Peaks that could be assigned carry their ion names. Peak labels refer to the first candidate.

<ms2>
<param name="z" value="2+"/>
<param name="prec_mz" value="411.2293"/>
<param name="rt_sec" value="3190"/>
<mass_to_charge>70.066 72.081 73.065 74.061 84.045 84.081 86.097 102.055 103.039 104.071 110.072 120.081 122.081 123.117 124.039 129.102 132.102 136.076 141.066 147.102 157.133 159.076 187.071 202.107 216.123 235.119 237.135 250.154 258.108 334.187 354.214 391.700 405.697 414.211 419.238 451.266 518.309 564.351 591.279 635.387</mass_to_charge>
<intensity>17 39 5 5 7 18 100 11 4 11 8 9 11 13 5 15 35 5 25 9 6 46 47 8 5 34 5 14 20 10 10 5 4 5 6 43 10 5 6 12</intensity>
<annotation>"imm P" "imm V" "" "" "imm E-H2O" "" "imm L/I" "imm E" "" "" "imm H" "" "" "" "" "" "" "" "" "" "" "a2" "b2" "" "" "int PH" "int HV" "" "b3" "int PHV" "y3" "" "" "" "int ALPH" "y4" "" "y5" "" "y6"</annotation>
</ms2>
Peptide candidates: {"GEALPHVV": 0.90, "ADALYRL": 0.10}
The evidence is split between these peptides.
Mods: none | Explained intensity: 64% | Protein match: Dynein axonemal assembly factor 5 (DNAAF5, Q86Y56) | Position in protein: 599-606

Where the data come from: The sample is from Homo sapiens. Sample conditions: strain: HMy2.C1R transfected with HLA-B*40:02; material: B lymphoblastoid cells; extract: HLA class I-bound peptides (W6/32 immunoaffinity, acid elution). Digestion protocol: none (no protease). Instrument: Q Exactive; fragmentation: HCD.